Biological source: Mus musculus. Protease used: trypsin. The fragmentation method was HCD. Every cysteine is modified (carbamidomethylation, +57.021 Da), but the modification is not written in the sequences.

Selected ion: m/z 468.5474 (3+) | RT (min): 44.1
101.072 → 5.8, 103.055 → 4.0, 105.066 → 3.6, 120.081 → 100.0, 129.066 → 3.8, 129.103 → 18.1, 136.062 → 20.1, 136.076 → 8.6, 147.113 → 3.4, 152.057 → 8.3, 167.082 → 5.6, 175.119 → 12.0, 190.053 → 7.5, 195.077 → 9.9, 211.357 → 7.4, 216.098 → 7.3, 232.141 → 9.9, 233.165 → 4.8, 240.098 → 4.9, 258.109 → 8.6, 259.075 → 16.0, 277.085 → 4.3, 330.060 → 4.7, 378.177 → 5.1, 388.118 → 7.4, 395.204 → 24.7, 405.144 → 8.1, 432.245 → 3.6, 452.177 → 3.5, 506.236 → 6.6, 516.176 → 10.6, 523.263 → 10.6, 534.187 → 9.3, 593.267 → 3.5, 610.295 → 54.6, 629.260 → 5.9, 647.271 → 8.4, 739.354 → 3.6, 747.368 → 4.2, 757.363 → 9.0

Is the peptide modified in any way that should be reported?
Yes, as follows: oxidation on M2.

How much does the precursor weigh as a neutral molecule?
The value is 1402.620 Da, the product of (m/z − 1.00728) and 3.

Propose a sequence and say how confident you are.
EM[+15.9949]EQLFSQYGR [99%]

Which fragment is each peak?
175.119 -> y1, 232.141 -> y2, 395.204 -> y3, 523.263 -> y4, 610.295 -> y5, 757.363 -> y6, 277.085 -> b2, 534.187 -> b4, 647.271 -> b5, 378.177 -> y3-NH3, 506.236 -> y4-NH3, 593.267 -> y5-NH3, 739.354 -> y6-H2O, 259.075 -> b2-H2O, 388.118 -> b3-H2O, 516.176 -> b4-H2O, 629.260 -> b5-H2O, 216.098 -> int. SQ, 240.098 -> int. EQ-H2O, 258.109 -> int. EQ, 405.144 -> int. M[+15.9949]EQ, 101.072 -> Q immonium, 120.081 -> F immonium, 136.076 -> Y immonium

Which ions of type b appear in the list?
b2, b4 and b5.